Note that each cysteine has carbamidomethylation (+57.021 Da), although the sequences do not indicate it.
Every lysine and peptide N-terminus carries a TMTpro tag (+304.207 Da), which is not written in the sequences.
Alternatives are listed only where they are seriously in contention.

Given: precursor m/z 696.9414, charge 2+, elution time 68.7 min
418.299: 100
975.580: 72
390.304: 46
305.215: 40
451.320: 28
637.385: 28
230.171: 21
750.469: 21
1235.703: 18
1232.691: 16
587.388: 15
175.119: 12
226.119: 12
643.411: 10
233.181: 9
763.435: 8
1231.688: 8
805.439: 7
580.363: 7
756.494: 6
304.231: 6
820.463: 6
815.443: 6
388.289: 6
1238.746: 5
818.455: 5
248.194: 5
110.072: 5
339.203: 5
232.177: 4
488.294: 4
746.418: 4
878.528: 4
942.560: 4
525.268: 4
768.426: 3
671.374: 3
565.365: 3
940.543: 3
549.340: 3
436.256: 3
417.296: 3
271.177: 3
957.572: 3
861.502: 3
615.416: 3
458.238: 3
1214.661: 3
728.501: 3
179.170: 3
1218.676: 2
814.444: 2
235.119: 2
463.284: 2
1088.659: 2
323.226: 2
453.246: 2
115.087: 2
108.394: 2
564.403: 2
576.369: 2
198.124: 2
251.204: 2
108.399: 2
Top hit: LPQLGEK
Conf.: confident, 99%
Elemental formula: C51[13C]14H111N11[15N]4O17; Calculated mass: 1391.8633 Da; Mass error: +3.5 ppm; Bond coverage: 6 of 6; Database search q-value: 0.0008; Species: Homo sapiens
Peak annotations:
198.124 → int PQ-CO
226.119 → int PQ
305.215 → tag ion
339.203 → int PQL
390.304 → a1
418.299 → b1
451.320 → y1
488.294 → y6++
525.268 → int PQLGE
580.363 → y2
615.416 → a3
637.385 → y3
643.411 → b3
728.501 → a4
750.469 → y4
756.494 → b4
861.502 → y5-NH3
878.528 → y5
942.560 → b6
957.572 → y6-H2O
975.580 → y6

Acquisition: The sample: organism: Homo sapiens; influenza A virus; strain: A549; material: cells; fraction: F14. The sample was digested using trypsin. Precursors were fragmented using HCD.